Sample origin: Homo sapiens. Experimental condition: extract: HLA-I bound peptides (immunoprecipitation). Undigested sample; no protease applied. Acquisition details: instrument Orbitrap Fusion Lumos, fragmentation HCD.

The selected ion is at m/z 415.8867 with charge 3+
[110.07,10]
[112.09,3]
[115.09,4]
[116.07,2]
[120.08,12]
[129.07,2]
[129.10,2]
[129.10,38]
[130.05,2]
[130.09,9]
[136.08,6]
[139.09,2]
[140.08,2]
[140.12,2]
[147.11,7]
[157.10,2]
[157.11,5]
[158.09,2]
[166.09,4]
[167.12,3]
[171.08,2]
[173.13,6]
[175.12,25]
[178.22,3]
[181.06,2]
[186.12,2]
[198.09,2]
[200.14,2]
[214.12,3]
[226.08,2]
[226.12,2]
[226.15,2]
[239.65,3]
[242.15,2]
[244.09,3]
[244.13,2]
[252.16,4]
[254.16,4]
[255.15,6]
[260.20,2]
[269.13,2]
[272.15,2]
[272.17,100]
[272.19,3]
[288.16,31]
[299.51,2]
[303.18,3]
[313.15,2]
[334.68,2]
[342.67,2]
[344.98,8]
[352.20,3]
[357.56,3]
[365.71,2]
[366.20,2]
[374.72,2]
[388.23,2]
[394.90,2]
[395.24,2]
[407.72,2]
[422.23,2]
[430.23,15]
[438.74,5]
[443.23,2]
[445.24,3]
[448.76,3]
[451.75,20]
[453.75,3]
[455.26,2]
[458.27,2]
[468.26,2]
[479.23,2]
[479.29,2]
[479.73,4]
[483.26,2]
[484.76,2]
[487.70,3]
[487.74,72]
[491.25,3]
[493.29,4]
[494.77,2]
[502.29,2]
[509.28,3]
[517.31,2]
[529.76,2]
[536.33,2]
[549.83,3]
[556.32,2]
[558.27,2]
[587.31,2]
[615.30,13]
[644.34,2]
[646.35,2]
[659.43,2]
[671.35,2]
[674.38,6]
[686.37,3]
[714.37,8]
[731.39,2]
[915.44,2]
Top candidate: RRFDGVQDPR (confidence 0.99)
Chemical formula: C52H84N20O16
Monoisotopic mass: 1244.6374 Da
Explained intensity: 59%
Cleavages seen: 6 of 9
Species: Homo sapiens
Residues the ladder does not order: F3-D4, G5-V6
Peaks accounted for:
175.12 → y1+
272.17 → y2+
671.35 → y6+
157.11 → b2++
288.16 → b4++
731.39 → b6+
366.20 → b6++
430.23 → b7++
487.74 → b8++
158.09 → y1-NH3+
254.16 → y2-H2O+
255.15 → y2-NH3+
915.44 → y8-H2O+
615.30 → b5-NH3+
714.37 → b6-NH3+
479.23 → b8-NH3++
129.10 → internal-GV-CO
157.10 → internal-GV
244.09 → internal-QD
112.09 → imm. R-NH3
120.08 → imm. F